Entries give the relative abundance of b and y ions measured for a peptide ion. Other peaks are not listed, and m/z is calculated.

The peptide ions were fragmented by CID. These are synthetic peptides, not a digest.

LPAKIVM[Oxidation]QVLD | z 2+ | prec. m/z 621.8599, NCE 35
247.129 : 7 y2 | 282.181 : 1 b3 | 410.276 : 2 b4 | 449.265 : 9 b8++ | 474.256 : 4 y4 | 498.799 : 78 b9++ | 523.360 : 6 b5 | 555.341 : 100 b10++
565.318 : 4 y10++ | 720.360 : 2 y6 | 769.464 : 4 b7 | 897.523 : 3 b8 | 961.539 : 2 y8 | 996.591 : 28 b9

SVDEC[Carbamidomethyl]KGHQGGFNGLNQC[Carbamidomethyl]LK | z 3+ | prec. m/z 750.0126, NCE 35
260.197 : 1 y2 | 302.135 : 5 b3 | 420.228 : 6 y3 | 431.177 : 4 b4 | 457.195 : 4 b8++ | 473.742 : 3 y8++ | 521.225 : 18 b9++ | 547.277 : 1 y9++
548.286 : 5 y4 | 549.735 : 5 b10++ | 578.246 : 5 b11++ | 591.208 : 3 b5 | 604.298 : 2 y11++ | 651.780 : 10 b12++ | 662.329 : 23 y5 | 668.327 : 18 y12++
708.802 : 17 b13++ | 719.303 : 7 b6 | 736.857 : 10 y13++ | 765.368 : 8 y14++ | 775.413 : 7 y6 | 776.324 : 4 b7 | 793.854 : 10 b15++ | 829.415 : 16 y15++
832.435 : 30 y7 | 850.876 : 8 b16++ | 909.430 : 27 y16++ | 913.383 : 27 b8 | 914.905 : 15 b17++ | 946.477 : 24 y8 | 973.952 : 21 y17++ | 994.921 : 9 b18++
1031.465 : 100 y18++ | 1041.442 : 3 b9 | 1051.463 : 14 b19++ | 1093.546 : 8 y9 | 1098.463 : 2 b10 | 1150.567 : 7 y10 | 1207.589 : 18 y11 | 1335.647 : 2 y12

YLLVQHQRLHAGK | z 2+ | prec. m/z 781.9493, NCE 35
275.171 : 13 y3 | 277.155 : 34 b2 | 341.211 : 3 y6++ | 377.716 : 2 b6++ | 390.239 : 35 b3 | 405.241 : 5 y7++ | 412.230 : 13 y4 | 441.745 : 3 b7++
473.770 : 11 y8++ | 489.307 : 18 b4 | 519.796 : 13 b8++ | 525.314 : 21 y5 | 537.799 : 14 y9++ | 576.338 : 12 b9++ | 587.334 : 27 y10++ | 617.366 : 10 b5
643.876 : 56 y11++ | 644.867 : 80 b10++ | 680.386 : 100 b11++ | 681.415 : 53 y6 | 700.418 : 16 y12++ | 708.897 : 68 b12++ | 754.425 : 47 b6 | 809.474 : 48 y7
882.483 : 20 b7 | 946.533 : 74 y8 | 1038.584 : 33 b8 | 1074.592 : 59 y9 | 1151.668 : 55 b9 | 1173.660 : 19 y10 | 1286.744 : 4 y11 | 1288.727 : 42 b10
1359.764 : 3 b11 | 1416.786 : 2 b12

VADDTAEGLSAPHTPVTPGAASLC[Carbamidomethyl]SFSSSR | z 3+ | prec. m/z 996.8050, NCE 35
349.183 : 3 y3 | 401.167 : 3 b4 | 436.215 : 5 y4 | 472.219 : 2 y8++ | 502.214 : 3 b5 | 515.735 : 1 y9++ | 551.253 : 1 y10++ | 573.251 : 4 b6
583.283 : 6 y5 | 586.772 : 3 y11++ | 615.283 : 4 y12++ | 663.809 : 65 y13++ | 670.315 : 11 y6 | 683.318 : 4 b14++ | 702.294 : 12 b7 | 714.333 : 21 y14++
731.844 : 1 b15++ | 759.316 : 5 b8 | 763.867 : 3 y15++ | 781.378 : 6 b16++ | 812.393 : 9 y16++ | 830.346 : 28 y7 | 831.902 : 18 b17++ | 862.917 : 4 y17++
872.400 : 22 b9 | 880.429 : 4 b18++ | 908.939 : 5 b19++ | 931.447 : 15 y18++ | 943.430 : 17 y8 | 944.458 : 25 b20++ | 959.432 : 13 b10 | 979.973 : 51 y19++
1015.492 : 46 y20++ | 1023.492 : 5 b22++ | 1030.462 : 35 y9 | 1059.008 : 100 y21++ | 1080.034 : 12 b23++ | 1101.499 : 20 y10 | 1115.550 : 19 y22++ | 1127.521 : 1 b12
1144.060 : 72 y23++ | 1160.050 : 7 b24++ | 1172.536 : 6 y11 | 1203.566 : 5 b25++ | 1208.582 : 42 y24++ | 1229.558 : 8 y12 | 1244.100 : 30 y25++ | 1264.580 : 4 b13
1277.100 : 4 b26++ | 1294.624 : 14 y26++ | 1320.616 : 7 b27++ | 1326.611 : 45 y13 | 1364.132 : 1 b28++ | 1365.628 : 7 b14 | 1407.648 : 3 b29++ | 1409.651 : 18 y28++
1427.658 : 13 y14 | 1462.681 : 1 b15 | 1526.727 : 1 y15 | 1561.749 : 9 b16 | 1623.780 : 9 y16 | 1662.797 : 18 b17

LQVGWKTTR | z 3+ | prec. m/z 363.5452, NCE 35
242.150 : 16 b2 | 341.218 : 2 b3 | 346.198 : 3 y5++ | 374.709 : 14 y6++ | 377.214 : 6 y3 | 424.243 : 100 y7++ | 488.272 : 31 y8++ | 505.309 : 1 y4

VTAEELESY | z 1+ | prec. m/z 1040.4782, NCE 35
398.156 : 2 y3 | 401.203 : 2 b4 | 511.240 : 2 y4 | 530.246 : 12 b5 | 640.282 : 6 y5 | 643.330 : 41 b6 | 769.325 : 5 y6 | 772.372 : 100 b7
840.362 : 9 y7 | 859.404 : 72 b8 | 941.410 : 1 y8